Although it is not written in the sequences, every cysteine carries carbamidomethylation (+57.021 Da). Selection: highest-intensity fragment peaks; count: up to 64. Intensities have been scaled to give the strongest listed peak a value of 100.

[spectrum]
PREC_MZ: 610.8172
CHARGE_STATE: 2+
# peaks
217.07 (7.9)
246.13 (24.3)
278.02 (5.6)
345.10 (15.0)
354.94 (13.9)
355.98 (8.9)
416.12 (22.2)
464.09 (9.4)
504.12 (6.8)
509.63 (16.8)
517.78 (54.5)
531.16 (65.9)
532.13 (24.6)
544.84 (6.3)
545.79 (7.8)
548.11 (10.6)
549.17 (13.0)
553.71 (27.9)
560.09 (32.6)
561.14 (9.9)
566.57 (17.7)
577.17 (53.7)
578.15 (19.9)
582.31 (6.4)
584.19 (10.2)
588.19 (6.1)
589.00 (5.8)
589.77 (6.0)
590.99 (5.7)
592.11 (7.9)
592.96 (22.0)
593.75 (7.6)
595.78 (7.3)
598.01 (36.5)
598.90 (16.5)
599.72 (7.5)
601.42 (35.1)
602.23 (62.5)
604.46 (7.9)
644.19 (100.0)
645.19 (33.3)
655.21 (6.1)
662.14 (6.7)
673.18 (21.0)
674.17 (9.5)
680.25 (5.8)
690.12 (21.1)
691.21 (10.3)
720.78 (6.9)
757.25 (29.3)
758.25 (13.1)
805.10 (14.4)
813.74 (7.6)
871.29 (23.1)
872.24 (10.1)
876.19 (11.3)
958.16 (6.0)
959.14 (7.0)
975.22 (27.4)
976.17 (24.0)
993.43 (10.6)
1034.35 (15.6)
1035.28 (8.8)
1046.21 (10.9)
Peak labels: 246.13 y2+; 345.10 y3+; 416.12 y4+; 531.16 y5+; 644.19 y6+; 757.25 y7+; 871.29 y8+; 1034.35 y9+; 517.78 y9++; 582.31 y10++; 464.09 b4+; 577.17 b5+; 690.12 b6+; 805.10 b7+; 876.19 b8+; 975.22 b9+; 1046.21 b10+; 560.09 b5-NH3+; 673.18 b6-NH3+; 662.14 a6+; 601.42 p-H2O++; 532.13 y5+ iso1; 561.14 b5-NH3+ iso1; 578.15 b5+ iso1; 645.19 y6+ iso1; 674.17 b6-NH3+ iso1; 691.21 b6+ iso1; 758.25 y7+ iso1; 872.24 y8+ iso1; 1035.28 y9+ iso1
Rank 1: GEYNLLDAVAR - near certain
Chemical formula: C53H85N15O18
Calculated monoisotopic mass: 1219.6197 Da
Error: +0.1 ppm
Intensity explained: 63%
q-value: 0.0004
Measured neutral mass: 1219.620 Da
Residues the ladder does not order: none

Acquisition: This sample is of Ceratopteris richardii origin. Digestion was done with trypsin. Instrument of acquisition: Orbitrap Fusion. Fragment tolerance: 0.5 m/z.